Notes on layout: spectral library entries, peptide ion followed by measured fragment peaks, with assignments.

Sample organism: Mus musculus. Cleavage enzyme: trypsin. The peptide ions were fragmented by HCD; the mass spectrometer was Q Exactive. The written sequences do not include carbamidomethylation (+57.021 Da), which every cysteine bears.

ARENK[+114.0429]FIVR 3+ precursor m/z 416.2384
87.056 25 Imm-N
87.100 12
110.071 8
115.050 22
120.081 46 Imm-F
129.102 15
136.076 5
141.102 30
158.092 3 y1-NH3
159.113 5
173.128 14
175.119 54 y1
185.164 6
199.180 6
201.123 14
207.112 12
211.118 8 b2-NH3
228.146 7 b2
233.165 7
257.160 10 y2-NH3
261.160 6
267.673 5 y4++
274.187 56 y2
282.182 5
319.671 8
328.677 22
339.832 10
340.863 10
357.188 16 b3
359.703 8
360.231 6 int. FIV
372.547 8
378.223 17
379.699 22
387.271 100 y3
388.213 31
391.221 5
397.234 7
402.209 7
408.211 12
418.258 6
436.242 6
442.228 3
444.756 3
471.230 16 b4
473.265 5
488.257 50
489.254 9
530.340 10
531.345 17
534.339 78 y4
544.324 3
558.317 8
566.833 35
568.245 6
585.273 6
595.342 8
599.325 8
629.407 8
630.412 27
656.347 5
713.363 5 b5
716.439 8
717.442 41
Match confidence: confident

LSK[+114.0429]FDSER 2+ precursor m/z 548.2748
84.045 5 Imm-E-H2O
84.081 60
84.086 3
86.097 100 Imm-L/I
101.072 11
129.102 9
130.086 4
136.076 4
141.102 2
147.112 3
155.118 3
173.129 11 a2
175.119 13 y1
201.123 7 b2
242.150 4
271.141 4
312.167 3
322.162 3
323.165 4
370.688 24
371.189 32
371.691 42
391.193 26 y3
419.706 10
425.251 10 b3-H2O
431.234 3
433.242 4
434.713 6
437.241 3
443.261 4 b3
448.218 13 y6++
463.224 2
482.725 3 y7-H2O++
491.256 4
491.735 27 y7++
506.219 18 y4
519.764 10
546.250 3
643.315 12
644.318 17
645.323 21
653.187 4
653.289 56 y5
731.465 4
740.365 12
741.369 19
742.375 20
838.405 3
895.422 17 y6
982.459 22 y7
Match confidence: confident

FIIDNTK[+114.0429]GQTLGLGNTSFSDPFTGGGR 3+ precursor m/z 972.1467
233.164 48 a2
243.133 3
261.160 45 b2
300.156 5
343.160 11 int. IDN
346.179 18 y4
408.184 4
413.239 4
447.231 6 y5
456.242 6 int. IIDN
585.286 16
594.309 3
606.357 3
622.855 3
623.353 13
691.351 100 y7
693.349 3 b12-NH3++
698.369 4
730.848 5
806.377 16 y8
893.409 32 y9
954.463 4
1040.479 27 y10
1127.505 35 y11
1228.560 16 y12
1244.695 29
1245.704 56
1342.595 6 y13
1358.791 12
1382.593 5 y14-NH3
1399.619 28 y14
1402.714 4 b12
1487.818 10 a13
1515.816 4 b13
1569.726 14 y16
Match confidence: confident

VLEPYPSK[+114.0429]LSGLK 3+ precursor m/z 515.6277
110.071 63
116.071 4
120.081 50
129.102 74 y1-H2O
130.065 8
130.086 20 y1-NH3
136.076 86 Imm-Y
143.118 5
147.113 28 y1
157.097 6
157.133 35
158.093 5
159.091 37
166.060 6
173.128 26 int. LS-CO
175.119 36
185.128 23
185.165 100 a2
197.130 5
199.180 8
200.103 7
201.123 15 int. LS
213.159 52 b2
215.138 13 int. LE-CO
226.153 4
233.128 52 int. PY-CO
243.133 5 int. LE
255.121 5
260.196 5 y2
261.123 21 int. PY
271.115 5
312.174 6
317.219 6 y3
395.227 6
399.209 29
404.249 15 y4
416.257 15
443.767 5
447.872 6
472.283 69 y8++
498.276 23
517.333 18 y5
540.315 7 int. PSK[+114.0429]L
553.812 9 y9++
602.340 30 y10++
615.350 5
616.287 7
629.319 35
645.331 5
657.853 15 y11-H2O++
665.795 6
671.313 17
671.806 8
728.393 6
731.070 7
758.413 5
759.470 5 y6
785.408 24
786.408 27 b7
846.504 17 y7
943.557 84 y8
972.496 5
1106.622 5 y9
1203.652 13
Match confidence: confident